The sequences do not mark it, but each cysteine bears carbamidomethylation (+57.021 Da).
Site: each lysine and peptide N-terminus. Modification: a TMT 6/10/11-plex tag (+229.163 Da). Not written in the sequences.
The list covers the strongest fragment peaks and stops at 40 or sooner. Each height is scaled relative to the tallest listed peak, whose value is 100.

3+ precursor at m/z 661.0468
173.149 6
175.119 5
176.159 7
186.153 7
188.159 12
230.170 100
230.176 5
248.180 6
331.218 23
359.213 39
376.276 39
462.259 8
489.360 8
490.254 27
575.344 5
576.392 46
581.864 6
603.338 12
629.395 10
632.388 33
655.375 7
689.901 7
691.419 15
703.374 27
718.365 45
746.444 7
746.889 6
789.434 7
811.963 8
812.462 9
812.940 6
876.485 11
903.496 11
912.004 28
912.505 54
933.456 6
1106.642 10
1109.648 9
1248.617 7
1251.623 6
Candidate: EMLDTNKDSLK (firm)
Theoretical neutral mass: 1980.1170 Da | Explained intensity: 70% | Bond coverage: 10 of 10 | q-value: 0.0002 | Order taken from the database: none
Assignments: 230.17 intact tag, 331.22 a1, 359.21 b1, 376.28 y1, 462.26 a2, 489.36 y2, 490.25 b2, 575.34 a3, 576.39 y3, 581.86 y6++, 603.34 b3, 632.39 y7++, 655.38 prec-NH3+++, 689.90 y8++, 691.42 y4, 703.37 b8++, 718.37 b4, 746.44 y9++, 746.89 b9++, 811.96 y10++, 812.46 y10++ isotope, 933.46 b6

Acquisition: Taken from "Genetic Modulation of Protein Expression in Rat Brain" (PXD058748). The sample analysed here came from Rattus norvegicus. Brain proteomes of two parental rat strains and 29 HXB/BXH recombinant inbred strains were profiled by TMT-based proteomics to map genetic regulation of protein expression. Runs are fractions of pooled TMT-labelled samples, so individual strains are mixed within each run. Sample conditions: material: whole brain. Peptides were generated by digestion with trypsin. Acquisition: HCD on Orbitrap Fusion.